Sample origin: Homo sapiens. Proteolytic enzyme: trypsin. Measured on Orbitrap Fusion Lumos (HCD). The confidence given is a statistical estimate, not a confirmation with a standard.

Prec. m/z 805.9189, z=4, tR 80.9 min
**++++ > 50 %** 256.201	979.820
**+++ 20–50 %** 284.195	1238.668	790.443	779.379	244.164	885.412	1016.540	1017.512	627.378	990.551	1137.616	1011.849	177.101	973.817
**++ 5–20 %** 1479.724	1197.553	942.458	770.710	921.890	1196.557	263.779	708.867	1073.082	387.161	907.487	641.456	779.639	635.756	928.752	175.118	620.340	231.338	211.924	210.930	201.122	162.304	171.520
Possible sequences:
#1 [Carbamidomethyl]-ILLDQGQTHSVETPYGSVTFTVYGTPKPK (very weak, 35%)
Measured neutral mass: 3219.646 Da
Fragment assignments: 244.164 = y2, 627.378 = y6, 790.443 = y7, 990.551 = y9, 1137.616 = y10, 1238.668 = y11, 979.820 = y27+++, 1017.512 = y28+++, 284.195 = b2, 1479.724 = b13, 942.458 = b17++, 256.201 = a2, 201.122 = VT internal